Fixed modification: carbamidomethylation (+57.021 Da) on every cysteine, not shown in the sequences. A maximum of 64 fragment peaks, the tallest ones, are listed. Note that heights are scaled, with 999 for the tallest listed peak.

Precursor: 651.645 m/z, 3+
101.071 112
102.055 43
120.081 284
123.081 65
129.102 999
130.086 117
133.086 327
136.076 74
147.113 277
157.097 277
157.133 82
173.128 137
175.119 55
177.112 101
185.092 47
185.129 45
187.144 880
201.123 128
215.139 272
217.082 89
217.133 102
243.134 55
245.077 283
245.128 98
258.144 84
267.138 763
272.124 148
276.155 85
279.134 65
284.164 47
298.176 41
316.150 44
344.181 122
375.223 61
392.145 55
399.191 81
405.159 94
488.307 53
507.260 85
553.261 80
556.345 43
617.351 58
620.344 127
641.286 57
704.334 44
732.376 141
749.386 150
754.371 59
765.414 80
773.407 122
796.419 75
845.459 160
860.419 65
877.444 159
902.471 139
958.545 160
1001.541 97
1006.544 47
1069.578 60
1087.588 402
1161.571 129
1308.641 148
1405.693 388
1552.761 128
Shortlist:
  GVDEFPFCVHLVSW(+3.99)EK (confidence 0.90)
PTMs: oxidation to kynurenine on W14
Intensity explained: 38%
Measured neutral mass: 1951.913 Da
Peak identities: 102.055 immonium E | 120.081 immonium F | 129.102 a2 | 130.086 y1-NH3 | 147.113 y1 | 157.097 b2 | 258.144 y2-H2O | 272.124 b3 | 276.155 y2 | 392.145 internal DEF | 405.159 internal PFC | 553.261 y4 | 641.286 internal PFCVH | 754.371 internal PFCVHL | 765.414 y6 | 902.471 y7 | 1001.541 y8 | 1161.571 y9 | 1308.641 y10 | 1405.693 y11 | 1552.761 y12

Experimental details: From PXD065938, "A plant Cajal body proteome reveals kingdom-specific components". Species of origin: Nicotiana benthamiana. Conditions of this sample: material: leaf; extract: streptavidin-enriched biotinylated proteins; treatment: biotin labelling; method: Q Exactive HF, top7; pooled peak list. Digested with trypsin. These are deconvoluted peaks, so an ion of higher charge, the precursor included, can appear at its 1+ m/z.